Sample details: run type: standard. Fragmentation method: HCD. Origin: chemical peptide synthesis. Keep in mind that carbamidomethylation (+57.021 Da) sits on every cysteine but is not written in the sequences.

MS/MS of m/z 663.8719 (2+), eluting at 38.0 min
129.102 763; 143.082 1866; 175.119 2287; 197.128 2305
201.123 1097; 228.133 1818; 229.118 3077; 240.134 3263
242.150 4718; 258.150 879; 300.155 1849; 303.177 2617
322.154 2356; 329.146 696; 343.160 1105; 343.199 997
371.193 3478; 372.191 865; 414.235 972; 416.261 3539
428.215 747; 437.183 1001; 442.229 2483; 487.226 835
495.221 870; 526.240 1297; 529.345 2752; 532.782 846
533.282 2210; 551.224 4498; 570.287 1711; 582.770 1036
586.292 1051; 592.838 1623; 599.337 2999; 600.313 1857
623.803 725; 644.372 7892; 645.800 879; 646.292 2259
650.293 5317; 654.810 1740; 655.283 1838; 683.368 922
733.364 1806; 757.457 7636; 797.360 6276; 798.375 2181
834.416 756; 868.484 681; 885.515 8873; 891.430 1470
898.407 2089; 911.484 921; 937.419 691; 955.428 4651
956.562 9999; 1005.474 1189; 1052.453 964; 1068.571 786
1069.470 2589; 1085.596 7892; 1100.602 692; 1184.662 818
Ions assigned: 885.515 (y7), 644.372 (y5), 1085.596 (y9), 757.457 (y6), 242.150 (b3), 416.261 (y3), 371.193 (b4), 229.118 (int(VE)), 529.345 (y4), 303.177 (y2), 442.229 (b5), 175.119 (y1), 143.082 (b2), 300.155 (int(AVE)), 570.287 (b6), 592.838 (y10^2), 201.123 (int(VE-CO)), 343.199 (a4), 414.235 (a5), 683.368 (b7), 911.484 (b9), 1184.662 (y10), 1068.571 (y9-NH3), 428.215 (int(VEAQ)), 329.146 (int(EAQ)), 868.484 (y7-NH3)
ID: AAVEAQLDIIQR
Reliability: 99%
Mods: none | Formula: C57H99N17O19 | Calculated monoisotopic mass: 1325.7303 Da | Matched intensity: 48% | Cleavages seen: 10 of 11